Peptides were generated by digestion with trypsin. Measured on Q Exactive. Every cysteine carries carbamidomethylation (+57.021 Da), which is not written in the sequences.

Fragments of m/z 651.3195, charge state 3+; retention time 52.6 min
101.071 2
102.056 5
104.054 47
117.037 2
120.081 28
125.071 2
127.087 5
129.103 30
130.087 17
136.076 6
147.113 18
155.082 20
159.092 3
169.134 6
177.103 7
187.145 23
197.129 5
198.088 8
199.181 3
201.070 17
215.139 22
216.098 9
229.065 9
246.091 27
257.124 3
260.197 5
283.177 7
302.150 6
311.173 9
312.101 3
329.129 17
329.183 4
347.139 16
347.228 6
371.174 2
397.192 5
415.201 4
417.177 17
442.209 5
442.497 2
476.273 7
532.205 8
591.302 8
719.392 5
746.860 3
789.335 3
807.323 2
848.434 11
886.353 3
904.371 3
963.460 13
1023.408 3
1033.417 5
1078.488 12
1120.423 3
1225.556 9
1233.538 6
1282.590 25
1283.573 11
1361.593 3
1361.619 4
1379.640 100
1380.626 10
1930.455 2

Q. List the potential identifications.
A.
1. MNTIIPGFDDEKDESLK, probability 99%

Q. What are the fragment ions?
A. imm. E at 102.06, imm. M at 104.05, imm. F at 120.08, int PG-CO at 127.09, y(1)-H2O at 129.10, y(1)-NH3 at 130.09, y(1) at 147.11, int PG at 155.08, int TI-CO at 187.15, int TI-H2O at 197.13, int NT-H2O at 198.09, int TI at 215.14, int NT at 216.10, b(2)-NH3 at 229.07, b(2) at 246.09, y(2) at 260.20, int PGF at 302.15, int NTI-H2O at 311.17, b(3)-H2O at 329.13, int NTI at 329.18, b(3) at 347.14, y(3) at 347.23, int PGFD at 417.18, b(4)-H2O at 442.21, y(4) at 476.27, int PGFDD at 532.21, y(5) at 591.30, y(6) at 719.39, y(13)++ at 746.86, y(7) at 848.43, y(8) at 963.46, y(9) at 1078.49, y(10) at 1225.56, b(11) at 1233.54, y(11) at 1282.59, b(12) at 1361.62, y(12) at 1379.64

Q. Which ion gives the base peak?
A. Identity of m/z 1379.640: y(12) - the last 12 residues (PGFDDEKDESLK), charge 1+.

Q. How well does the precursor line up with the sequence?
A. Calculated m/z: 651.3154; error: +6.2 ppm.

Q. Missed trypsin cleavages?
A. The missed-cleavage count is 1, with no cut after K12.